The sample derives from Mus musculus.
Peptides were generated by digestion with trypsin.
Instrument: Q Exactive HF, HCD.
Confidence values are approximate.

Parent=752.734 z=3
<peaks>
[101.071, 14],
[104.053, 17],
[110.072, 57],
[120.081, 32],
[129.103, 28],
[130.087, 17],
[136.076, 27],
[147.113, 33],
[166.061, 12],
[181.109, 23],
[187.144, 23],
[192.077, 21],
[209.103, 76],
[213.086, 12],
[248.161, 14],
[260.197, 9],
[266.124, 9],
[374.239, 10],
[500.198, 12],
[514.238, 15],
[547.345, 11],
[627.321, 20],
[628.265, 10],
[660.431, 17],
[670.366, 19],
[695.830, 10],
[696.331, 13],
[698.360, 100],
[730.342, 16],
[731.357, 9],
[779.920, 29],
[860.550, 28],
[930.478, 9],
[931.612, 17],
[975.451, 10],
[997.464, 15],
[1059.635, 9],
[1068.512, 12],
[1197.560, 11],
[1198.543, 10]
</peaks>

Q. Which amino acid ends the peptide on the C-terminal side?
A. Lysine (K).

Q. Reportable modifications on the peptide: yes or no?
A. Yes - deamidation on N8.

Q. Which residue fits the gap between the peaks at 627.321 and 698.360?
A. The residue mass of alanine (A) is 71.037, which matches the gap of 71.039.

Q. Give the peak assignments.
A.
ion	m/z
imm Q	101.071
y1-H2O	129.103
y1-NH3	130.087
y1	147.113
y2	248.161
int. PN[+0.9840]SAE	500.198
b4	514.238
y5	547.345
b5	627.321
y6	660.431
a6	670.366
b6	698.360
y15++	779.920
y8	860.550
b9	997.464
y10	1059.635
b10	1068.512
b11	1197.560

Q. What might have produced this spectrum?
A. RNQDLAPN[+0.9840]SAEQASILSLVTK
Confidence in the match: probable, 95%

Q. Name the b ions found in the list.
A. b4, b5, b6, b9, b10 and b11.

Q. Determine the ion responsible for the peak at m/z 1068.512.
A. m/z: 1068.512 | Ion: b10 | Description: the first 10 residues (RNQDLAPNSA), charge 1+

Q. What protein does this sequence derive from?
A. Interleukin enhancer-binding factor 2 (Ilf2, Q9CXY6), residues 60 to 80.